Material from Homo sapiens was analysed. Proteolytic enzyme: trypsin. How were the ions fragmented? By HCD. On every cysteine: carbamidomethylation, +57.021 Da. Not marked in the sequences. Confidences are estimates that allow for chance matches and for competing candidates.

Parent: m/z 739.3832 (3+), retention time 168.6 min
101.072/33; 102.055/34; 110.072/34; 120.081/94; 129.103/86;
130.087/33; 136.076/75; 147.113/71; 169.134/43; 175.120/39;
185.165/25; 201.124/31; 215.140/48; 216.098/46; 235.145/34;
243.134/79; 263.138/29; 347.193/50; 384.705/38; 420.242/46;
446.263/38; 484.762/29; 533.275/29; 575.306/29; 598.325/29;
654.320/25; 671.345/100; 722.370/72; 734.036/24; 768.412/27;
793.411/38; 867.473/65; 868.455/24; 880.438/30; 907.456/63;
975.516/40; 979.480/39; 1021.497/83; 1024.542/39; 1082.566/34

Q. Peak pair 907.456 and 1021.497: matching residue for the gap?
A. The step is 114.041; asparagine (N) has residue mass 114.043 and matches it.

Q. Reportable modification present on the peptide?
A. Yes. The peptide carries the following: carbamylation on the N-terminus.

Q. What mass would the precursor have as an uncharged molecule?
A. Taking the proton mass 1.00728 off the m/z and then multiplying by 3 gives 2215.128 Da.

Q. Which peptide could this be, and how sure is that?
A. [+43.0058]-LRKDDPVTNLNNAFEVAEK - 0.99

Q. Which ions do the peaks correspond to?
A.
immonium E	102.06
immonium F	120.08
a1	129.10
y1-NH3	130.09
y1	147.11
int. VT	201.12
int. TN	216.10
y3	347.19
b6^2	384.71
y4	446.26
b8^2	484.76
b9-NH3^2	533.28
y5	575.31
b10^2	598.33
b5-NH3	654.32
b5	671.35
y6	722.37
b6	768.41
y7	793.41
b7	867.47
y8	907.46
y9	1021.50
b9	1082.57

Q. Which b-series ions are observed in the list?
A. b5, b6, b7, b8, b9 and b10.

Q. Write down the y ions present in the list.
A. y1, y3, y4, y5, y6, y7, y8 and y9.

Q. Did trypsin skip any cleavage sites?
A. 2 altogether: after R2 and K3.